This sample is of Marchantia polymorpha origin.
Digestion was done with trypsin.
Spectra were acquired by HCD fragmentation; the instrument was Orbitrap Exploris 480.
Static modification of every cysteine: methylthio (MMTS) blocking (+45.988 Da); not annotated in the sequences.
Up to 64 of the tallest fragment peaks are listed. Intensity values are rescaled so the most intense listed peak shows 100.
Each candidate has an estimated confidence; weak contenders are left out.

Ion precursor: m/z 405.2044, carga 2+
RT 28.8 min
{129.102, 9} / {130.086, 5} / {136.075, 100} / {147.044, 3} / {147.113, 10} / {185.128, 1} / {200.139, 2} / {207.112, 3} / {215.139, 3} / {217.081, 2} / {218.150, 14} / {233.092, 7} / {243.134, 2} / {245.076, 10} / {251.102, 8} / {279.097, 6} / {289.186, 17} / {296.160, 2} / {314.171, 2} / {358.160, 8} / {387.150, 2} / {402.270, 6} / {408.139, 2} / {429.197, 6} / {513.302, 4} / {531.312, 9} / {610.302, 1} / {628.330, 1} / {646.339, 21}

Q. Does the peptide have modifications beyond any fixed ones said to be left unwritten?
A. Negative.

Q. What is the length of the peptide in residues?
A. It contains 7 residues.

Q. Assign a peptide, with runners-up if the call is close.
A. YDEIAAK
P(correct): 99%
Not ruled out: none found

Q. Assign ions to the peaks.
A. y1-H2O at 129.102; y1-NH3 at 130.086; Y immonium at 136.075; y1 at 147.113; int IA at 185.128; y2-H2O at 200.139; int EI-CO at 215.139; int DE-CO at 217.081; y2 at 218.150; int EI at 243.134; int DE at 245.076; a2 at 251.102; b2 at 279.097; y3 at 289.186; int EIA-H2O at 296.160; int EIA at 314.171; int DEI at 358.160; y4 at 402.270; b3 at 408.139; int DEIA at 429.197; y5-H2O at 513.302; y5 at 531.312; y6-H2O at 628.330; y6 at 646.339

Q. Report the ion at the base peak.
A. The signal at m/z 136.075 corresponds to Y immonium, namely the immonium ion of tyrosine.